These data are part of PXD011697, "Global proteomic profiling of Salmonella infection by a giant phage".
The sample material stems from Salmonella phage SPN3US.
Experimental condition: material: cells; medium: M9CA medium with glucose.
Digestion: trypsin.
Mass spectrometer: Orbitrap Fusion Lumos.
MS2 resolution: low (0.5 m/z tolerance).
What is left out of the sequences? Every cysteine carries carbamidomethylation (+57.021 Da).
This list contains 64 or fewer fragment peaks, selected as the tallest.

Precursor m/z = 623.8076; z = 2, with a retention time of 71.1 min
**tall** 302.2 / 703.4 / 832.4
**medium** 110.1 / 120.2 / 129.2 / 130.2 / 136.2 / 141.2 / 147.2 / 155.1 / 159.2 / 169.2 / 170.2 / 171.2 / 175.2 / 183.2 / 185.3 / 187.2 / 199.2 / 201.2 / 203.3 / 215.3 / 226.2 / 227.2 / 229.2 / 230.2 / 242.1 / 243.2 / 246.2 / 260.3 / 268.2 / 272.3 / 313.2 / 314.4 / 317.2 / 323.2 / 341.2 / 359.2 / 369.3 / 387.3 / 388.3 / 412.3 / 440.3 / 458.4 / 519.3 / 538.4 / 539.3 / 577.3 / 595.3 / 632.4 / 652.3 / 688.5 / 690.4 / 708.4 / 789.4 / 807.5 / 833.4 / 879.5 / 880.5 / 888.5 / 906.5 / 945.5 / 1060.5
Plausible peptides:
* ADDIEALMAAAR	0.99
Modified residues: none; Mass error: -1.4 ppm; Share of listed intensity explained: 38%; Bonds covered: 10 of 11; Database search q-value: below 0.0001; Observed mass: 1245.601 Da
What each peak is:
mz,ion
832.4,y8
302.2,b3
703.4,y7
632.4,y6
519.3,y5
175.2,y1
187.2,b2
388.3,y4
387.3,a4
1060.5,y10
159.2,a2
229.2,y2-NH3
169.2,b2-H2O
945.5,y9
246.2,y2
317.2,y3
833.4,y8 isotope